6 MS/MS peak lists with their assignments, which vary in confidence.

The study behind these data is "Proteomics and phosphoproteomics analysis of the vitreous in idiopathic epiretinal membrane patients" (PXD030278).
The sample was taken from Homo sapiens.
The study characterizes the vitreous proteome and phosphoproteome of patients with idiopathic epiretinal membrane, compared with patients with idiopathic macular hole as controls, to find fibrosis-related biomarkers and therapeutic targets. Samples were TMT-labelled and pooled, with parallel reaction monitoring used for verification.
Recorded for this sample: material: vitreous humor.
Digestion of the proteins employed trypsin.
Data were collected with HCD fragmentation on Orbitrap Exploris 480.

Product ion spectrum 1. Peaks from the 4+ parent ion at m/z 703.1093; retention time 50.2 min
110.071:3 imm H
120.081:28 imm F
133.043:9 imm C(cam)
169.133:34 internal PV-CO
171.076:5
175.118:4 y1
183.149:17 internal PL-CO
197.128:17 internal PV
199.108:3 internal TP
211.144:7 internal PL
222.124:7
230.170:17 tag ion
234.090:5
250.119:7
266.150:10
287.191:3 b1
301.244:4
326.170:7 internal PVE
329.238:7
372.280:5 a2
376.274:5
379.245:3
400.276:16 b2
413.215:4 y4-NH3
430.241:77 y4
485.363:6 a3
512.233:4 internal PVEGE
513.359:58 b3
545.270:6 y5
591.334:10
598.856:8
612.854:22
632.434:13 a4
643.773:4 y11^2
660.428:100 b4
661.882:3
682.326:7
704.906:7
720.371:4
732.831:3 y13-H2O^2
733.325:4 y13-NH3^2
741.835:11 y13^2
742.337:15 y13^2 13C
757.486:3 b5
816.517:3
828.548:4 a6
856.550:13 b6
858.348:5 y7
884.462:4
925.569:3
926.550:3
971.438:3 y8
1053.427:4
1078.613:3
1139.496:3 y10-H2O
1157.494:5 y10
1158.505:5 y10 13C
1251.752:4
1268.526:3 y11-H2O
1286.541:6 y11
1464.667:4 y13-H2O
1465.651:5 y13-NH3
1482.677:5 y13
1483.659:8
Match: (tmt)-GLLFPVC(cam)TPLPVEGELC(cam)H(ox)DPASR, probability 0.70
Observed mass: 2808.408 Da

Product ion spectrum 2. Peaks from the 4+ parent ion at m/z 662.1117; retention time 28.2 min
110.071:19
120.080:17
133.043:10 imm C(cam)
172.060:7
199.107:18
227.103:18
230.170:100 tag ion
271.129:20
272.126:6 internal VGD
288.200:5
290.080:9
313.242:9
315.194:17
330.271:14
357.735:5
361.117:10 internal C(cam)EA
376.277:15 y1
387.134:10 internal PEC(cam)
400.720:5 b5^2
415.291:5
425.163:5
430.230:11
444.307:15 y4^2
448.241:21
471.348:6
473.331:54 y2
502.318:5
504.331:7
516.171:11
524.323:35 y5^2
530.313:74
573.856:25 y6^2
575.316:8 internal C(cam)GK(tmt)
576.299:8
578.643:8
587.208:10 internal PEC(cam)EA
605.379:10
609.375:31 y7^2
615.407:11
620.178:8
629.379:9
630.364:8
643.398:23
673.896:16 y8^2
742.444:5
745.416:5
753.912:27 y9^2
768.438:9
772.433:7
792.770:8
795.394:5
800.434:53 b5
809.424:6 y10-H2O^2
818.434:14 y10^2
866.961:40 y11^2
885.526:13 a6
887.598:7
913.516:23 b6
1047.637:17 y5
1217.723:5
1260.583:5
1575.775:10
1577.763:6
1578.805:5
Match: (tmt)-AVGDK(succ)LPEC(cam)EAVC(cam)GK(tmt)PK(tmt), probability 0.90
Chemical formula: C106[13C]12H196N25[15N]3O35S2; Monoisotopic mass: 2644.4173 Da; Intensity explained: 54%; Bond coverage: 11 of 16; Observed mass: 2644.418 Da

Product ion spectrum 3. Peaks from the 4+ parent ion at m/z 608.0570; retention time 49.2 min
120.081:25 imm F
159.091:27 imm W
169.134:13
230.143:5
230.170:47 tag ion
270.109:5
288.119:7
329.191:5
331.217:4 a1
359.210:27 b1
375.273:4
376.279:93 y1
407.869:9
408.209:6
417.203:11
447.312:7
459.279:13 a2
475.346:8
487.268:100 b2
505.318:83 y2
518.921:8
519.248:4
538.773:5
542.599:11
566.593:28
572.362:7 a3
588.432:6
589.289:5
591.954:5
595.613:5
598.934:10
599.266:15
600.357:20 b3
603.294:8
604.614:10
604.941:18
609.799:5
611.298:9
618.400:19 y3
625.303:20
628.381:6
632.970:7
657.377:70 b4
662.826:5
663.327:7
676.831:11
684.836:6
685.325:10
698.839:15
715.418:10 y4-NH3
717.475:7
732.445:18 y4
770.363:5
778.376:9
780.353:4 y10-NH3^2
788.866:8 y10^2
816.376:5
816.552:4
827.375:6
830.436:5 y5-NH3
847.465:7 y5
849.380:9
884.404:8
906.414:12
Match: (tmt)-EQLGPVTQEFWDNLEK(tmt), carrying a potassium ion in place of a proton (+37.956 Da) at an undetermined site, probability 0.90
Observed mass: 2428.199 Da

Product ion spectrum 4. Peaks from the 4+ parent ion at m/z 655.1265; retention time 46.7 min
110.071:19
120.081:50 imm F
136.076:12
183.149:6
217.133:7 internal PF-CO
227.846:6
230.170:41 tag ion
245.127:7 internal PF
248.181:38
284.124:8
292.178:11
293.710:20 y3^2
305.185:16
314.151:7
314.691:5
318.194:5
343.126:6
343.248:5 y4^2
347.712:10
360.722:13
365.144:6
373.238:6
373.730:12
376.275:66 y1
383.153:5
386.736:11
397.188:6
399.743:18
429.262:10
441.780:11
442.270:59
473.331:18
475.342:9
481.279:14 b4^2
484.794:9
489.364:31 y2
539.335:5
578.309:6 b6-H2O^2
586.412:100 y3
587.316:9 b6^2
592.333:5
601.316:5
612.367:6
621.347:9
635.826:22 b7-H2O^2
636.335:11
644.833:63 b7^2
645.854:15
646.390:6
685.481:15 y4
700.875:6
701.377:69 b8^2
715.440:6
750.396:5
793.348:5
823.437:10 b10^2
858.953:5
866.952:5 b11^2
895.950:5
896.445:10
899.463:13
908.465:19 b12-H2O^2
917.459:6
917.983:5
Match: (tmt)-TC(cam)P(ox)K(tmt)PDDLPFSTVVPLK(tmt), probability 0.70
Observed mass: 2616.477 Da

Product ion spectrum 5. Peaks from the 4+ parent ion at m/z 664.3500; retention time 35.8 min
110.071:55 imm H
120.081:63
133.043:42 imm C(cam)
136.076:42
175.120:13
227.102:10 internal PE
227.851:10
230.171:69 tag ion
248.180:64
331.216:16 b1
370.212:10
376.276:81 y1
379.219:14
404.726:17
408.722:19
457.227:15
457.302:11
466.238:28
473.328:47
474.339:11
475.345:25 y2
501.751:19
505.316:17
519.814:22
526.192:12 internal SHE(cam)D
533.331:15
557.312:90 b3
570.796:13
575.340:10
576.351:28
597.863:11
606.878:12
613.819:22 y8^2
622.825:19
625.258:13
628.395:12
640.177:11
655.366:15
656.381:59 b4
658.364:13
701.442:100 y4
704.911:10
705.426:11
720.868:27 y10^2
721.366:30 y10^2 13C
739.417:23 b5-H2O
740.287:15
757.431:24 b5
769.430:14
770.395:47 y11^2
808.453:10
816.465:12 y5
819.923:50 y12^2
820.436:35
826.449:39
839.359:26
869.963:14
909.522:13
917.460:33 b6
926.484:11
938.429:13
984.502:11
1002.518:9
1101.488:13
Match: (tmt)-TPEVTC(cam)VVVDVSHE(cam)DPEVK(tmt), probability 0.55; else (tmt)-TPEVTC(cam)VVVDVSH(cam)EDPEVK(tmt), probability 0.15
Observed mass: 2653.371 Da

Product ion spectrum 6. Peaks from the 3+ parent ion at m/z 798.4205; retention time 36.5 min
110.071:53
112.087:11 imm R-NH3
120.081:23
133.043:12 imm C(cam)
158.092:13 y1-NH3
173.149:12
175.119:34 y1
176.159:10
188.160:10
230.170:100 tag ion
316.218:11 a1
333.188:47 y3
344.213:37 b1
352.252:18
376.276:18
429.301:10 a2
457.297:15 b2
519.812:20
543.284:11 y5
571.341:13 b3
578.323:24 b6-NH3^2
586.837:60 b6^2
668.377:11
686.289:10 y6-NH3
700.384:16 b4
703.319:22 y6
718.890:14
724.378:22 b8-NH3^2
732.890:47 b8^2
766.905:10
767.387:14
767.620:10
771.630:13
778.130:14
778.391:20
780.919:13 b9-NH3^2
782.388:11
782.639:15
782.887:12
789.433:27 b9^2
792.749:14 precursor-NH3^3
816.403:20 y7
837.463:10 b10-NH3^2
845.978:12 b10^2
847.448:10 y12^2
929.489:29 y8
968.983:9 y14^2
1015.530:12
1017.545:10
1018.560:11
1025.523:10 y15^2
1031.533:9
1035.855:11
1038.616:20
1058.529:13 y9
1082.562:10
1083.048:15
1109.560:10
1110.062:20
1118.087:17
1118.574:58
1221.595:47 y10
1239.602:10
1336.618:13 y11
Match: (tmt)-NLNEK(tmt)DYELLC(cam)LD(-h2o)GTR, probability 0.85
Chemical formula: C98[13C]8H171N25[15N]2O33S; Monoisotopic mass: 2392.2462 Da; Intensity explained: 59%; Bond coverage: 13 of 15; Source protein: Serotransferrin (TF, P02787); Location: 572-587; Observed mass: 2392.240 Da